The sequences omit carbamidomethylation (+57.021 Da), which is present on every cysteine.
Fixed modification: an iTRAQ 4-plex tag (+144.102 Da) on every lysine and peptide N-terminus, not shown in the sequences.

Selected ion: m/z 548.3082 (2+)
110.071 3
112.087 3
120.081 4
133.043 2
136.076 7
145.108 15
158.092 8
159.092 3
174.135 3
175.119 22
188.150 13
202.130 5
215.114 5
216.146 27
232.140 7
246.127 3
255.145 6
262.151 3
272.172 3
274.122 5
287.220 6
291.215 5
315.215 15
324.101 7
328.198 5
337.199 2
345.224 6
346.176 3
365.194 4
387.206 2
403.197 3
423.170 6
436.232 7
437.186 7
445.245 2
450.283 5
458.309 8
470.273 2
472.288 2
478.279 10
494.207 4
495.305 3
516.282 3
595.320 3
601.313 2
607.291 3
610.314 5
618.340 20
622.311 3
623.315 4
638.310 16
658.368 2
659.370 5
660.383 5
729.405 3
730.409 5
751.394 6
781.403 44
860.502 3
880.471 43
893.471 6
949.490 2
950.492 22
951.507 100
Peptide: AVYCIIGR, probability 99%
Elemental formula: C46[13C]3H82N13[15N]O12S
Share of listed intensity explained: 58%
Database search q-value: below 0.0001
From protein: Nuclear pore complex protein Nup93 (Nup93, Q8BJ71)
Location: 389-396
Protein's organism: Mus musculus
Measured neutral mass: 1094.602 Da
Residues whose order the peaks leave open: none
Peak assignments: 112.09 Imm-R-NH3, 133.04 Imm-C(cam), 136.08 Imm-Y, 145.11 whole tag, 158.09 y1-NH3, 175.12 y1, 188.15 a1, 215.11 y2-NH3, 216.15 b1, 232.14 y2, 246.13 int. CI-CO, 274.12 int. CI, 287.22 a2, 315.22 b2, 324.10 int. YC, 328.20 y3-NH3, 345.22 y3, 387.21 int. CII, 423.17 int. VYC, 437.19 int. YCI, 450.28 a3, 458.31 y4, 478.28 b3, 601.31 y5-NH3, 610.31 a4, 618.34 y5, 638.31 b4, 751.39 b5, 781.40 y6, 880.47 y7

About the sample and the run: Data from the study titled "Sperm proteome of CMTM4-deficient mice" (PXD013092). The sample was prepared from Mus musculus. Proteins were subjected to digestion with trypsin. Instrument used: Q Exactive.